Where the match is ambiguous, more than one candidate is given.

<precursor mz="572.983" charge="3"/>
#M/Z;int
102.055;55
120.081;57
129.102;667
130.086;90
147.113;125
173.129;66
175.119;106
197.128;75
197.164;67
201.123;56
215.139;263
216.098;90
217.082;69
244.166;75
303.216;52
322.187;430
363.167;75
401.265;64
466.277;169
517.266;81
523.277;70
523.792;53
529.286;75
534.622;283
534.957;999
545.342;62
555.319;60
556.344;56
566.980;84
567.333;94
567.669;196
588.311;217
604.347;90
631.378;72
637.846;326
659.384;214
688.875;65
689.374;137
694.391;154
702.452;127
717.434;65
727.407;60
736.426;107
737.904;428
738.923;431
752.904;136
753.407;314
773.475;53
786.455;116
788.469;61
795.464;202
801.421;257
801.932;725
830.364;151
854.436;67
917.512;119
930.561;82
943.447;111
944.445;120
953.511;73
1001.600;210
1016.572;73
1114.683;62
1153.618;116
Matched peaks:
175.12 y1 +R
322.19 y2 +F
466.28 y7++
523.79 y8++ +D
588.31 y9++ +E
637.85 y10++ +V
694.39 y11++ +L
737.90 y12++ +S
689.37 y5-NH3
102.06 a1
215.14 a2
566.98 prec-H2O+++
120.08 immonium F
Suggested sequence: ELSLVEDKPRLDFR
Conf.: very high, 99%
Chemical formula: C76H125N21O24 | Monoisotopic mass: 1715.9206 Da | Bonds covered: 8 of 13 | Protein match: HlyD family efflux transporter periplasmic adaptor subunit (Amuc_0359, B2UMZ2) | Protein positions: 177-190 | Order not shown by the fragments: E1-L2, K8-D12
Probably co-isolated: KISQFIAEVKGELKK (3+), giving y1 147.11, b5 604.35, y6 702.45, b6 717.43, b7 788.47, b8 917.51, y8 930.56, y9 1001.60, b9 1016.57, y10 1114.68

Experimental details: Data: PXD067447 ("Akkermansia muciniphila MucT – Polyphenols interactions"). Source species: Akkermansia muciniphila ATCC BAA-835. Recorded for this sample: strain: MucT (ATCC BAA-835); material: cells; medium: basal medium; treatment: vehicle control; time: 21 h. Protease for the digest: trypsin. Acquisition: HCD on Orbitrap Exploris 480.